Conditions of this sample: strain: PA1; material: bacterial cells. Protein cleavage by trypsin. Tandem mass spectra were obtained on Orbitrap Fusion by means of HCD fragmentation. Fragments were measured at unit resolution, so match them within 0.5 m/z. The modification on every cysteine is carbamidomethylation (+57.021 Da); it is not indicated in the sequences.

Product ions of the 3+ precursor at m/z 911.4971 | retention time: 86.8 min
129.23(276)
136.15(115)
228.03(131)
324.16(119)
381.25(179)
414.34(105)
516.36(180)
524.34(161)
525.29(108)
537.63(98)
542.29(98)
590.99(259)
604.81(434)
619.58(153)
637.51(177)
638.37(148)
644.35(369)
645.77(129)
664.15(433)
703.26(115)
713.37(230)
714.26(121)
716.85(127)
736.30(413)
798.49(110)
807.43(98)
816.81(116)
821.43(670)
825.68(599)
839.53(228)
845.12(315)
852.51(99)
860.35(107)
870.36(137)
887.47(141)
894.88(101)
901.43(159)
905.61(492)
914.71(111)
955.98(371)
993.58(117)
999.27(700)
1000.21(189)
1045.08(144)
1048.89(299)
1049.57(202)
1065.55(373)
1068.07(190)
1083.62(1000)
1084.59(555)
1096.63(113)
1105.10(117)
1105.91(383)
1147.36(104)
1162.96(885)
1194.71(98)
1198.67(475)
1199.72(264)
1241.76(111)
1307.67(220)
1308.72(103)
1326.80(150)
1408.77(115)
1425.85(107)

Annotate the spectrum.
381.25 a4
524.34 b5
542.29 y9++
604.81 b13++
637.51 y18+++ or b6
644.35 y5
664.15 y11++
713.37 y12++
736.30 b7
798.49 y14++
821.43 y23+++
825.68 b17++
845.12 y24+++
870.36 y16++ or y7-NH3
887.47 y7
905.61 precursor-H2O+++
914.71 b19-H2O++
955.98 y18++
993.58 b10
999.27 y19++
1045.08 b21++
1048.89 y20++
1065.55 y9-H2O
1083.62 y9
1084.59 y9 isotope
1105.10 y21++
1162.96 y22++
1198.67 y10
1199.72 y10 isotope
1307.67 b14
1326.80 y11
1408.77 y12-NH3
1425.85 y12

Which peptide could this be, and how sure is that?
1) LSAHDLVSGISGAVVKDPVQDAIVWR: 0.99

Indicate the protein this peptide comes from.
ATPase (BK022_25865, A0A1S1NZU5), residues 317 to 342 (shared; other genes: 1).

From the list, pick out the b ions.
b5, b7, b10, b13, b14, b17 and b21.

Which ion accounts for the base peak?
At m/z 1083.62: y9, corresponding to the last 9 residues (PVQDAIVWR), charge 1+.